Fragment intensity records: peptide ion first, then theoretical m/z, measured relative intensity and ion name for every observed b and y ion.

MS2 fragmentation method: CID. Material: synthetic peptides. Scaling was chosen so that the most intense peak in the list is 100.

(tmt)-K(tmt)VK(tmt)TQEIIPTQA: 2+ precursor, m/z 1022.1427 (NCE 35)
814.54; 100 b8++
758.00; 37 b7++
701.46; 22 b6++
977.62; 16 b11++
1628.07; 16 b8
913.59; 6 b10++
416.21; 5 y4
1514.99; 5 b7
587.43; 2 b1
863.07; 2 b9++
1000.53; 2 y9
1401.90; 2 b6
529.30; 1 y5
686.50; 1 b2
1043.75; 1 b3
1357.79; 1 y10

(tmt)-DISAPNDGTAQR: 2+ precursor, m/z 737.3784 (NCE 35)
532.28; 100 y5
942.47; 66 b7
616.35; 31 b4
858.41; 22 y8
345.20; 20 b1
1016.48; 20 y10
545.31; 16 b3
458.28; 13 b2
1129.56; 12 y11
929.44; 7 y9
1299.64; 7 b11
647.31; 4 y6
713.40; 4 b5
1100.54; 4 b9
374.21; 3 y3
827.45; 3 b6
999.49; 3 b8
1171.58; 2 b10

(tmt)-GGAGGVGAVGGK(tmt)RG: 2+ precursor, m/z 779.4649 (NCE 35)
741.95; 100 b13++
930.57; 69 y8
756.42; 57 b8
703.44; 54 y5
628.36; 44 b6
855.49; 38 b9
1143.68; 37 y11
529.29; 36 b5
685.38; 27 b7
802.51; 24 y6
663.90; 22 b12++
572.34; 21 y11++
415.25; 19 b3
472.27; 18 b4
1086.66; 18 y10
1029.64; 15 y9
344.21; 14 b2
636.37; 14 y13++
646.42; 14 y4
1271.74; 14 y13
607.86; 13 y12++
873.55; 13 y7
912.51; 12 b10
287.19; 10 b1
1214.72; 10 y12
465.79; 7 y8++
1326.79; 7 b12
543.83; 6 y10++
589.40; 6 y3
437.28; 5 y7++
515.32; 3 y9++
969.53; 3 b11
232.14; 2 y2

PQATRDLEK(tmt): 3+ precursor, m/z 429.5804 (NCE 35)
531.31; 100 y7++
595.34; 43 y8++
495.79; 17 y6++
226.12; 14 b2
376.28; 10 y1
335.17; 9 b6++
505.32; 7 y2
391.71; 6 b7++
456.23; 4 b8++
297.16; 3 b3
618.40; 3 y3
277.66; 2 b5++
398.20; 2 b4
445.27; 1 y5++